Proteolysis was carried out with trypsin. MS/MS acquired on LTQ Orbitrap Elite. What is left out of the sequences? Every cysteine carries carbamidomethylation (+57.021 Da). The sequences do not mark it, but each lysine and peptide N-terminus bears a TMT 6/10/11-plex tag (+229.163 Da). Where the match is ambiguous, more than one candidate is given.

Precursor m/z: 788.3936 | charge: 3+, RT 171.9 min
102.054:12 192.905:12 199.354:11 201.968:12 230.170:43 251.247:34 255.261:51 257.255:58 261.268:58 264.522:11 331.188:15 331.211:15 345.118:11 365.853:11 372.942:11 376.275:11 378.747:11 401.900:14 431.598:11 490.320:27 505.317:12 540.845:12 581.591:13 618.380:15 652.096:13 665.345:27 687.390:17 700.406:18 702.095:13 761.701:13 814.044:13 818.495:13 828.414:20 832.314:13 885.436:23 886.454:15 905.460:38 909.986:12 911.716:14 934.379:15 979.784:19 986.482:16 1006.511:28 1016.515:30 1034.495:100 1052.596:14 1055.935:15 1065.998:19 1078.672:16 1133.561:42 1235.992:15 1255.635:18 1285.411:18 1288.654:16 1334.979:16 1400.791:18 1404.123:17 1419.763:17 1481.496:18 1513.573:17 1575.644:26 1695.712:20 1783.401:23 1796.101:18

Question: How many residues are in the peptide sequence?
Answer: Peptide length = 16 residues.

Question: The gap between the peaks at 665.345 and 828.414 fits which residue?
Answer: The distance between the peaks is 163.069, which fits the residue mass of tyrosine (Y), 163.063.

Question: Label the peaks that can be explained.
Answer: 1034.50 b(7); 230.17 whole tag; 1133.56 b(8); 905.46 b(6); 490.32 b(2); 665.35 y(3); 885.44 y(5); 828.41 y(4); 986.48 y(6); 618.38 b(3); 505.32 y(2); 102.05 Imm-E; 376.28 y(1)

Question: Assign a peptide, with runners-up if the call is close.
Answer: FLQDGDEVIMTGYCEK (0.99)

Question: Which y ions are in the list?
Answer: y1, y2, y3, y4, y5 and y6.

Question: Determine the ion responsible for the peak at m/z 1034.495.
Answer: The ion b(7) gives the peak at m/z 1034.495; it corresponds to the first 7 residues (FLQDGDE), charge 1+.